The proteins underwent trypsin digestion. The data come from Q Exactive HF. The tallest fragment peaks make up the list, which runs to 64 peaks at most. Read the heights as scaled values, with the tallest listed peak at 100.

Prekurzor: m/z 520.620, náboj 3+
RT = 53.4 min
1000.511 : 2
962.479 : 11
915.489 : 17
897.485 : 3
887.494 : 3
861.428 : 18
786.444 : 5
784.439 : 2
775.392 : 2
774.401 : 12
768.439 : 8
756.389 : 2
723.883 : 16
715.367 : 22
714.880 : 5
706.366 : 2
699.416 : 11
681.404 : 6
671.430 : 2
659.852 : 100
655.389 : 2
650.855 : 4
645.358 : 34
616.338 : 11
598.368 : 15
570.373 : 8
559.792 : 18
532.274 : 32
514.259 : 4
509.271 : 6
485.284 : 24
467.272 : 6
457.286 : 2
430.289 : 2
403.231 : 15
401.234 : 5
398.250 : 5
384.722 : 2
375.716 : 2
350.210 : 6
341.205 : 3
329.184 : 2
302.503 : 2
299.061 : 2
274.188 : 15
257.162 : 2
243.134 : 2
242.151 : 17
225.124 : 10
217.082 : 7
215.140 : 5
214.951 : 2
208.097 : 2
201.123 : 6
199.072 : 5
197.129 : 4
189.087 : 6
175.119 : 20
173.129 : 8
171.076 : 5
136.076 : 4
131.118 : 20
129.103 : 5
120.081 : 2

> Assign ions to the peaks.
y1 +R	175.119
y2 +V	274.188
y3 +E	403.231
y4 +E	532.274
y5 +L	645.358
y6 +E	774.401
y7 +S	861.428
y8 +T	962.479
b3 +RLQ	398.250
b4 +S	485.284
b5 +L	598.368
b6 +T	699.416
b6²⁺	350.210
b7 +S	786.444
b8 +E	915.489
y2-NH3	257.162
y4-H2O	514.259
y6-H2O	756.389
b4-H2O	467.272
b6-H2O	681.404
b6-H2O²⁺	341.205
b7-H2O	768.439
b7-H2O²⁺	384.722
b8-H2O	897.485
a4	457.286
a5	570.373
a8	887.494
int TS-H2O	171.076
int SL-CO	173.129
int TS	189.087
int LT-H2O	197.129
int SE-H2O	199.072
int SL	201.123
int LT	215.140
int SE	217.082
int EL-H2O	225.124
int LQ	242.151
int EL	243.134
int LQS	329.184

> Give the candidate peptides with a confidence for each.
RLQSLTSELEEVR
Estimated confidence: very high, 99%
Lower-ranked matches: none

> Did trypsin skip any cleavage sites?
Yes; the enzyme missed 1, after R1.